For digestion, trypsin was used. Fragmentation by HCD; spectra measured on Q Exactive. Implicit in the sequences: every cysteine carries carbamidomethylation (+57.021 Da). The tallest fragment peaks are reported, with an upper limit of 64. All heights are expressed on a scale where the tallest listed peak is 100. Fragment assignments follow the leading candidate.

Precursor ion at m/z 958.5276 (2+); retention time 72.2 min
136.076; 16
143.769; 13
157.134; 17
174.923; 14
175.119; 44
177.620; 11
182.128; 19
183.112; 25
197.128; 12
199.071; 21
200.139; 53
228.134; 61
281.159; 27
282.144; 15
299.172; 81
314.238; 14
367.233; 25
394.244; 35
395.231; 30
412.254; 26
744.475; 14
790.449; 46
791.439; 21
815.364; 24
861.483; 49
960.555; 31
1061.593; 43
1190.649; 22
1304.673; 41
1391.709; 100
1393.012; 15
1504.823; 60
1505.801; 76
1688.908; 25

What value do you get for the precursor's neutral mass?
The neutral mass is 1915.041 Da, from (m/z − 1.00728) × 2.

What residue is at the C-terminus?
Arginine (R).

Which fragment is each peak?
- 136.08: Y immonium
- 175.12: y1
- 200.14: a2
- 228.13: b2
- 281.16: b3-H2O
- 282.14: b3-NH3
- 299.17: b3
- 394.24: b4-H2O
- 395.23: b4-NH3
- 412.25: b4
- 790.45: y6
- 861.48: y7
- 960.56: y8
- 1061.59: y9
- 1190.65: y10
- 1304.67: y11
- 1391.71: y12
- 1504.82: y13
- 1688.91: y15

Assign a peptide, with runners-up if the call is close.
QVAIISNETVAPLYLER (confidence 0.99)

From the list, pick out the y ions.
y1, y6, y7, y8, y9, y10, y11, y12, y13 and y15.